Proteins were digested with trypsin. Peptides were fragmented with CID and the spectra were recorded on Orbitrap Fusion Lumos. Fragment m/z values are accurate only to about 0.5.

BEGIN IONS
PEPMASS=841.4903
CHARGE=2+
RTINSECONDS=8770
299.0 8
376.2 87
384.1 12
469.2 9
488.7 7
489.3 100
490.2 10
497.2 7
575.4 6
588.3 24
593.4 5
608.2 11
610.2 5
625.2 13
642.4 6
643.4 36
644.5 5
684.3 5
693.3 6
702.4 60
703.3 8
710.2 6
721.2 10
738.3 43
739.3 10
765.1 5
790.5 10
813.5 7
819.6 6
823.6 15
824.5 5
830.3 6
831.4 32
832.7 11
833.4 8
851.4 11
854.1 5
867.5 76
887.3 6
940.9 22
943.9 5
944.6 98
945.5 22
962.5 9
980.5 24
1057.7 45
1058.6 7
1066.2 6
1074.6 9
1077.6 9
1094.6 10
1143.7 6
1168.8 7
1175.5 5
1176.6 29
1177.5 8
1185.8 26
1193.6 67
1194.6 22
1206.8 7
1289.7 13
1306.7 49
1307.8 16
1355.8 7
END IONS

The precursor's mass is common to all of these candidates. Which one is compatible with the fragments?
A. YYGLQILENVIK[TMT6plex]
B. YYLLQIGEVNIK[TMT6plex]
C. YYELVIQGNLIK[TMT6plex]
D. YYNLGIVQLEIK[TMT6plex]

A. Count of matched b and y ions: 19 for A, 9 for B, 5 for C and 6 for D.

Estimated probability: 99%
Fragment ions:
a2 299.0
y1 376.2
b3 384.1
a4 469.2
y2 489.3
y2 isotope 490.2
b4 497.2
y3 588.3
y8(2+) 593.4
b5-17 608.2
b5 625.2
y4 702.4
y4 isotope 703.3
b6-17 721.2
b6 738.3
b6 isotope 739.3
y5-18 813.5
y5 831.4
b7 851.4
y6 944.6
y6 isotope 945.5
b8-18 962.5
b8 980.5
y7 1057.7
y7 isotope 1058.6
b9-17 1077.6
b9 1094.6
y8-17 1168.8
b10-18 1175.5
b10-17 1176.6
b10-17 isotope 1177.5
y8 1185.8
b10 1193.6
b10 isotope 1194.6
b11-17 1289.7
b11 1306.7
b11 isotope 1307.8
y10 1355.8